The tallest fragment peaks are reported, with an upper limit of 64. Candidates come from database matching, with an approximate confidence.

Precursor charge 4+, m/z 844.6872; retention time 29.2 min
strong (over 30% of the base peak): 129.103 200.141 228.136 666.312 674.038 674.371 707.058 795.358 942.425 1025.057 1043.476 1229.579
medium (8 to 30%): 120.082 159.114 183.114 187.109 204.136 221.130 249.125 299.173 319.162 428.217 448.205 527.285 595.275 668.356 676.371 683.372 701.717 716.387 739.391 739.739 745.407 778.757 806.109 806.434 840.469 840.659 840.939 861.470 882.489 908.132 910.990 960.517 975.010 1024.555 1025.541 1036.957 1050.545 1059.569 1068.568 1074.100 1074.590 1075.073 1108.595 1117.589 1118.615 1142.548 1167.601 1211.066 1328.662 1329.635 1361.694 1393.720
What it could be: {"NLAEVKPLSENRPAKDGEVVSVTFEAFEDGK": "99%"}
Modified residues: none; Calculated monoisotopic mass: 3374.6994 Da; Explained intensity: 62%; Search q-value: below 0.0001; Precursor neutral mass: 3374.720 Da
Fragment annotation: 120.082 imm. F | 129.103 y1-H2O | 187.109 y2-NH3 | 200.141 a2 | 204.136 y2 | 221.130 int. TF-CO | 228.136 b2 | 249.125 int. TF | 299.173 b3 | 319.162 y3 | 428.217 b4 | 448.205 y4 | 527.285 b5 | 595.275 y5 | 666.312 y6 | 676.371 b12^2 | 683.372 b19^3 | 716.387 b20^3 | 745.407 b21^3 | 795.358 y7 | 942.425 y8 | 975.010 b18^2 | 1024.555 b19^2 | 1025.057 b19^2 M+1 | 1043.476 y9 | 1074.100 b20^2 | 1108.595 b21-H2O^2 | 1117.589 b21^2 | 1142.548 y10 | 1229.579 y11 | 1328.662 y12

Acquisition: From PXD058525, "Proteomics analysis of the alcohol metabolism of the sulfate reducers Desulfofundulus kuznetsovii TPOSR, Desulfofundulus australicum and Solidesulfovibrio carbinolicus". Conditions of this sample: material: cells; genotype: wild type; treatment: electron donor: ethanol; dose: 20 mM; medium: sulfate basal medium with cobalt and vitamin B12; time: mid-exponential phase. enzyme=trypsin. Acquisition: HCD on Orbitrap Exploris 480.